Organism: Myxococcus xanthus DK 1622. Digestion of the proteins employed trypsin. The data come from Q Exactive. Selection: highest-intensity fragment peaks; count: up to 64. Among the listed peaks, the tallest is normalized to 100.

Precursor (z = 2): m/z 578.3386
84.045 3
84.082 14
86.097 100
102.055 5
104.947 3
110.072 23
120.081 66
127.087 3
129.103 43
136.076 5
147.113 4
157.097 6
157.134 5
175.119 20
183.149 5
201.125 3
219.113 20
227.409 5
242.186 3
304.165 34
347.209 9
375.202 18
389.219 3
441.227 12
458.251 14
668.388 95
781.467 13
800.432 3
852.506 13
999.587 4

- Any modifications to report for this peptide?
  Negative.

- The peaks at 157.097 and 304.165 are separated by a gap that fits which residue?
  Gap: 147.068 | Match: phenylalanine (F) | Residue mass: 147.068

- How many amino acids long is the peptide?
  A total of 10 residues.

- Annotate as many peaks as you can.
  86.097  imm(L/I)
120.081  imm(F)
129.103  a(2)
157.097  b(2)
175.119  y(1)
219.113  int FA
304.165  b(3)
347.209  a(4)
375.202  b(4)
441.227  y(3)-NH3
458.251  y(3)
668.388  y(5)
781.467  y(6)
852.506  y(7)
999.587  y(8)

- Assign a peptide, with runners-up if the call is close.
  GVFALPLPWR [confident, 99%]

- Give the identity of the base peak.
  Ion imm(L/I) is the peak at m/z 86.097: the immonium ion of leucine or isoleucine.

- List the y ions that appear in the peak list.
  y1, y3, y5, y6, y7 and y8.